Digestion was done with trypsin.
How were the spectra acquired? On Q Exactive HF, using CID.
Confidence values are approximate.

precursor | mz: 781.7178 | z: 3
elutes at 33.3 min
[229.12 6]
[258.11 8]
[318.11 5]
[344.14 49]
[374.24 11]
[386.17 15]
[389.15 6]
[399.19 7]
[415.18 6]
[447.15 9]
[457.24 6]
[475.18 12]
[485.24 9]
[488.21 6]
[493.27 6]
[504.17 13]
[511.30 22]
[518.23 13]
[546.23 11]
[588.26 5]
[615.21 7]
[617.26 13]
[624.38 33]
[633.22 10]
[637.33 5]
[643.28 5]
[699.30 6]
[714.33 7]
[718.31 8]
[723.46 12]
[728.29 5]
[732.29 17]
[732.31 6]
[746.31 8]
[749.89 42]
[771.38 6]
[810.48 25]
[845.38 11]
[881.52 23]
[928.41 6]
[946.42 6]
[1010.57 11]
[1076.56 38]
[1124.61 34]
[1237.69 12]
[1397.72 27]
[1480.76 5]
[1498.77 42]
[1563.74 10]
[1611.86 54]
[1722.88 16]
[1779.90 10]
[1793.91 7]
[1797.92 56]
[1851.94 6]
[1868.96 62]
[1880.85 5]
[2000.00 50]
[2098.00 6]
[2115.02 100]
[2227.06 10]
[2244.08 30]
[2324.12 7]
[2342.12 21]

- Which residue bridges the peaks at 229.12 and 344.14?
  The separation is 115.02, consistent with aspartate (D) at residue mass 115.03.

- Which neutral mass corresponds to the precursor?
  Neutral mass: 2342.132 Da; formula: (m/z − 1.00728) × 3.

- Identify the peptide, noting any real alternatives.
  {"VEDMAE(+57.02)LTC(+57.02)LNEASVLHNLK": "90%"}

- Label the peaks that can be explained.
  y_3: 374.24
y_4: 511.30
y_5: 624.38
y_6: 723.46
y_7: 810.48
y_8: 881.52
y_9: 1010.57
y_10: 1124.61
y_11: 1237.69
y_12: 1397.72
y_13: 1498.77
y_13²⁺: 749.89
y_14: 1611.86
y_15: 1797.92
y_16: 1868.96
y_17: 2000.00
y_18: 2115.02
y_19: 2244.08
b_2: 229.12
b_3: 344.14
b_4: 475.18
b_5: 546.23
b_6: 732.29
b_7: 845.38
b_8: 946.42
y_13-H2O: 1480.76
y_15-H2O: 1779.90
y_16-NH3: 1851.94
y_18-NH3: 2098.00
y_19-NH3: 2227.06
b_8-H2O: 928.41
a_5: 518.23
int. AE(+57.02): 258.11
int. DMA: 318.11
int. MAE(+57.02): 389.15
int. EDMA: 447.15
int. DMAE(+57.02): 504.17

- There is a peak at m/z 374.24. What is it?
  At m/z 374.24 the ion is y_3, which denotes the last 3 residues (NLK), charge 1+.

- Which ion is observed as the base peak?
  The peak at m/z 2115.02 is the ion y_18, which here means the last 18 residues (DMAELTCLNEASVLHNLK), charge 1+.